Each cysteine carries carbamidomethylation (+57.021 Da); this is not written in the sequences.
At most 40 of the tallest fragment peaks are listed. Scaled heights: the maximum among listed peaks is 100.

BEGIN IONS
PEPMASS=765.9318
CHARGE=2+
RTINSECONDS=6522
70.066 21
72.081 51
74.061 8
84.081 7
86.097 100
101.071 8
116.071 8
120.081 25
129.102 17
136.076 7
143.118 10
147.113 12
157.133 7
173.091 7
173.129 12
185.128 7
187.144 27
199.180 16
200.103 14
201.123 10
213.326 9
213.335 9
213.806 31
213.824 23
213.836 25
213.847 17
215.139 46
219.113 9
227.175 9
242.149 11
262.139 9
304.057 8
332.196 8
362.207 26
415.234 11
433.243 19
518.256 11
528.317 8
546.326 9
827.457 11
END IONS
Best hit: TLFALASPVLGQADK
Confidence: firm
Other contenders: n/a
Modifications: none | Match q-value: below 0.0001 | Protein: U3 small nucleolar RNA-associated protein 5 (CNAG_03602, J9VI77) | Protein positions: 38-52 | Order not fixed by the main ion series: T1-L2, A6-S7, P8-L10, G11-A13
Annotation: imm. L/I = 86.097, imm. V = 72.081, b2 = 215.139, a2 = 187.144, b3 = 362.207, imm. F = 120.081, imm. P = 70.066, b4 = 433.243, y1-H2O = 129.102, int(QA) = 200.103, y1 = 147.113, b4-H2O = 415.234, y5 = 518.256, y8 = 827.457, int(FA) = 219.113, b5 = 546.326, y2 = 262.139, imm. Q = 101.071, a1 = 74.061, int(LFA) = 332.196, b5-H2O = 528.317, int(AL) = 185.128, int(AL-CO) = 157.133, imm. K-NH3 = 84.081

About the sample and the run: Organism: Cryptococcus neoformans VNI. Recorded for this sample: strain: clinical isolate 2807 (VNI); material: cytoplasmic protein extract of yeast cells; medium: minimal medium. The digesting enzyme was trypsin. Run on Q Exactive HF.